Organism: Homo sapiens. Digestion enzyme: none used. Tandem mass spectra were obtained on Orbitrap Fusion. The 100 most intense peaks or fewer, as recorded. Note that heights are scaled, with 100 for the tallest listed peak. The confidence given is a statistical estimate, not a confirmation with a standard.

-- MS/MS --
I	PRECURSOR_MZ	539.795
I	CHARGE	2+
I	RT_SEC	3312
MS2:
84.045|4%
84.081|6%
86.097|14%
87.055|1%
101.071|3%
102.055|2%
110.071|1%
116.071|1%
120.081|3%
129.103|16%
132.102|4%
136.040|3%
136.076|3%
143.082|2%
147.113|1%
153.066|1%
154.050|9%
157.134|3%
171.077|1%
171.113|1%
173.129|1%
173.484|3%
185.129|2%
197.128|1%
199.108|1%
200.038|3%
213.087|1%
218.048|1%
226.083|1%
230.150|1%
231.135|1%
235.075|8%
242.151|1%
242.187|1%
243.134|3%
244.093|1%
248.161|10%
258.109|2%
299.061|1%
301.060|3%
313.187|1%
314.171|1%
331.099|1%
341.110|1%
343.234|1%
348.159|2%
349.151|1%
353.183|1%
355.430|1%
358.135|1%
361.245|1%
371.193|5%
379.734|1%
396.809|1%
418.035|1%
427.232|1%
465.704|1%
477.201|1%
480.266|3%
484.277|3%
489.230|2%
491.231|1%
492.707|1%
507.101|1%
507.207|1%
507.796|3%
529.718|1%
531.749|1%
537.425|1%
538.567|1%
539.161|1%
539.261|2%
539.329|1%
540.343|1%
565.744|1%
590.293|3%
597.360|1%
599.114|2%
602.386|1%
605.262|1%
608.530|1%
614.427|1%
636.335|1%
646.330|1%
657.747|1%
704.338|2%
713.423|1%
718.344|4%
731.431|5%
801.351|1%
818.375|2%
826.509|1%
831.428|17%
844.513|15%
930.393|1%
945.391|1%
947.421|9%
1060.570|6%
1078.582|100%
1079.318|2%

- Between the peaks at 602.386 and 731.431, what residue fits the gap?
  That is a gap of 129.045, so it matches glutamate (E) (residue mass 129.043).

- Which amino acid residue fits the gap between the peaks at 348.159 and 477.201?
  It works out to 129.042, which fits glutamate (E) (residue mass 129.043).

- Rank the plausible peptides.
    SM[Oxidation]IEQLIKT - 99%

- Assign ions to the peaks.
  imm. E-H2O 84.045, imm. K-NH3 84.081, imm. L/I 86.097, imm. Q 101.071, y1-H2O 102.055, b2-CH4SO 171.077, y2-H2O 230.150, y2-NH3 231.135, b2 235.075, y2 248.161, y3-H2O 343.234, b3 348.159, int. IEQ-H2O 353.183, y3 361.245, int. IEQ 371.193, b4 477.201, b8(2+) 480.266, int. IEQL 484.277, p-CH4SO(2+) 507.796, y5 602.386, b5 605.262, y6-H2O 713.423, b6 718.344, y6 731.431, y7-H2O 826.509, b7 831.428, y7 844.513, p 1078.582
Likely also present: ALQNYNNEL (2+), giving y1 132.102, b2 185.129, b3 313.187, b4 427.232, y4 489.230, b5 590.293, b6 704.338, b7 818.375, b8 947.421